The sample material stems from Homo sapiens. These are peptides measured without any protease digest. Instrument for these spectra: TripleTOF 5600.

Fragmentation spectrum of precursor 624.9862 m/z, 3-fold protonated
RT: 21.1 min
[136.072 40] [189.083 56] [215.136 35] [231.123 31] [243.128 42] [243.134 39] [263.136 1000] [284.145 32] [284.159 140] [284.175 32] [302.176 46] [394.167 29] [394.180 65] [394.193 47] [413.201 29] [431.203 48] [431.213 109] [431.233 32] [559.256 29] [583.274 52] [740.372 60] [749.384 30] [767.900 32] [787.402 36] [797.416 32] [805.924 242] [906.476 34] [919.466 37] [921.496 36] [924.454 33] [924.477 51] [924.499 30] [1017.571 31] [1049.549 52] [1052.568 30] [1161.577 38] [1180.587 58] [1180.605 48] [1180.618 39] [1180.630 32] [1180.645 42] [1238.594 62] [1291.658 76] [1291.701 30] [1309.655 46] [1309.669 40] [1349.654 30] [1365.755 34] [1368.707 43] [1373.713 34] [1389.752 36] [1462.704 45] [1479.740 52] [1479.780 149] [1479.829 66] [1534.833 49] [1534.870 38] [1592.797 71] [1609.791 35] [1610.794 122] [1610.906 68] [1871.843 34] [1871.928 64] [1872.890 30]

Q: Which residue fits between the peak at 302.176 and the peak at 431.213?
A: Delta = 129.037; match: glutamate (E) (residue mass 129.043).

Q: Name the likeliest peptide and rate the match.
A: STLEYKTTKADIQMPF
Confidence in the match: near certain

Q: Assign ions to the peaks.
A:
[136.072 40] [?] [189.083 56] [b2+] [215.136 35] [TL internal] [231.123 31] [?] [243.128 42] [?] [243.134 39] [LE internal] [263.136 1000] [y2+] [284.145 32] [?] [284.159 140] [b3-H2O+] [284.175 32] [?] [302.176 46] [b3+] [394.167 29] [?] [394.180 65] [y3+] [394.193 47] [?] [413.201 29] [b4-H2O+] [431.203 48] [?] [431.213 109] [b4+] [431.233 32] [?] [559.256 29] [?] [583.274 52] [?] [740.372 60] [b13++] [749.384 30] [?] [767.900 32] [?] [787.402 36] [?] [797.416 32] [b14-NH3++] [805.924 242] [b14++] [906.476 34] [b8-H2O+] [919.466 37] [?] [921.496 36] [?] [924.454 33] [?] [924.477 51] [b8+] [924.499 30] [?] [1017.571 31] [?] [1049.549 52] [?] [1052.568 30] [b9+] [1161.577 38] [?] [1180.587 58] [?] [1180.605 48] [?] [1180.618 39] [?] [1180.630 32] [?] [1180.645 42] [?] [1238.594 62] [b11+] [1291.658 76] [?] [1291.701 30] [?] [1309.655 46] [?] [1309.669 40] [?] [1349.654 30] [?] [1365.755 34] [?] [1368.707 43] [?] [1373.713 34] [?] [1389.752 36] [?] [1462.704 45] [b13-NH3+] [1479.740 52] [?] [1479.780 149] [b13+] [1479.829 66] [?] [1534.833 49] [?] [1534.870 38] [?] [1592.797 71] [b14-H2O+] [1609.791 35] [?] [1610.794 122] [b14+] [1610.906 68] [?] [1871.843 34] [?] [1871.928 64] [?] [1872.890 30] [?]

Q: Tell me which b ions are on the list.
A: b2, b3, b4, b8, b9, b11, b13 and b14.

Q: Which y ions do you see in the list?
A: y2 and y3.